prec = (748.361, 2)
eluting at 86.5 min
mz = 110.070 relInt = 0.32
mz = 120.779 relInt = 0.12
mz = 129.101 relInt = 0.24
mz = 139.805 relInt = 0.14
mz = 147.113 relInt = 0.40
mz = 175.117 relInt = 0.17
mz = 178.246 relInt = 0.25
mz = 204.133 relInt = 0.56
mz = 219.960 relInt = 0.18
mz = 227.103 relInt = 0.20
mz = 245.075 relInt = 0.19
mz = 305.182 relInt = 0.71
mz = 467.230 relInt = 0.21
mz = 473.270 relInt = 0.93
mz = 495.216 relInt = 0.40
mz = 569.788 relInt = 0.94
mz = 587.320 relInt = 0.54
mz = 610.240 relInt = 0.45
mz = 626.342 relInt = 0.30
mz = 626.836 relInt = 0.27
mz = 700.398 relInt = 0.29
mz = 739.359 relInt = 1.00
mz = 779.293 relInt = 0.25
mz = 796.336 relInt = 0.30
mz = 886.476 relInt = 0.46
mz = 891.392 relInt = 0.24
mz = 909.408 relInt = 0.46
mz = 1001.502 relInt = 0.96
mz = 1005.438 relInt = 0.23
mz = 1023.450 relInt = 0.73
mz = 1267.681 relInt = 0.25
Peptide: EDLHDWINPATGK, 99%
Modifications: none; Molecular formula: C66H98N18O22; Calculated monoisotopic mass: 1494.7103 Da; Intensity explained: 82%; Backbone bonds with an ion: 10 of 12; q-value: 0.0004; Termini: one end was not made by the enzyme
Fragment ions: {"Imm-H": 110.070, "y1-H2O": 129.101, "y1": 147.113, "y2": 204.133, "b2": 245.075, "y3": 305.182, "y5": 473.270, "b4": 495.216, "y10^2": 569.788, "y6": 587.320, "b5": 610.240, "y7": 700.398, "parent-H2O^2": 739.359, "b6": 796.336, "y8": 886.476, "b7-H2O": 891.392, "b7": 909.408, "y9": 1001.502, "b8-H2O": 1005.438, "b8": 1023.450}

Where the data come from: The protein sample was treated with trypsin for digestion. Method used for fragmentation: HCD.